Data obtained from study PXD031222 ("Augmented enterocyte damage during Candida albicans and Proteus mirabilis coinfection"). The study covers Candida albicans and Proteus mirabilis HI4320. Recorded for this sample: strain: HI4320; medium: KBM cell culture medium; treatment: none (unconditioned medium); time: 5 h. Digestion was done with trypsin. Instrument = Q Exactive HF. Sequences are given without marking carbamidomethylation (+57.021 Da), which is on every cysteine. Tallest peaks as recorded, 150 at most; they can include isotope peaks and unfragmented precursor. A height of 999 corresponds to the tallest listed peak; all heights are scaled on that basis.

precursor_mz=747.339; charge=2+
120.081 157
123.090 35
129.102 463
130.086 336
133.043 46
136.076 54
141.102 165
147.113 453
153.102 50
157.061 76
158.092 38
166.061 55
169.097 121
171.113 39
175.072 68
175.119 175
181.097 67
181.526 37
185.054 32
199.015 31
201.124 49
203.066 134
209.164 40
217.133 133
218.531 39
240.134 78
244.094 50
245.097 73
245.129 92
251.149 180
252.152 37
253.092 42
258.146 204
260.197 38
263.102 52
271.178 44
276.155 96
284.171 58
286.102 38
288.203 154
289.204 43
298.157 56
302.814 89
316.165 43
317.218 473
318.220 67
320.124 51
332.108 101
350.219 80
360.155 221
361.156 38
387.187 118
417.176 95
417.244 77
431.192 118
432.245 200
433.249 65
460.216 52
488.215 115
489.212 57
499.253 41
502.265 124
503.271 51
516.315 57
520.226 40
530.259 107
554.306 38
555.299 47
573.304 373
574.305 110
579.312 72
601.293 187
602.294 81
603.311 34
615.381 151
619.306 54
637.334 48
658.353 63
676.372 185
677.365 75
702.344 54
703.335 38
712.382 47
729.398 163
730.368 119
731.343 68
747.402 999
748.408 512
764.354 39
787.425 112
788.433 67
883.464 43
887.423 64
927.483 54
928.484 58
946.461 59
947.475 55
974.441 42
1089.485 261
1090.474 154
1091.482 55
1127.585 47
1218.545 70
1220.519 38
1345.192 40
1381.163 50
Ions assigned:
  129.102 y1-H2O+
  147.113 y1+
  130.086 y1-NH3+
  1089.485 b9+
  360.155 internal-PFD
  258.146 y2-H2O+
  601.293 b5+
  120.081 immonium F
  203.066 b2+
  387.187 y3-H2O+
  332.108 b3+
  276.155 y2+
  602.294 b5+ isotope
  1218.545 b10+
  175.072 a2+
  520.226 y4+
  764.354 y6+
  361.156 internal-PFD isotope
  185.054 b2-H2O+
Putative peptide: SDEIREPFDEEK
Probability correct: 99%
Mods: none
Formula: C63H96N16O26
Explained intensity: 27%
Cleavages seen: 8 of 11
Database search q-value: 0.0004
Protein match: Transcriptional repressor NrdR (nrdR, B4EU17)
Neutral mass: 1492.663 Da
Residues the ladder does not order: S1-D2, I4-R5, P7-F8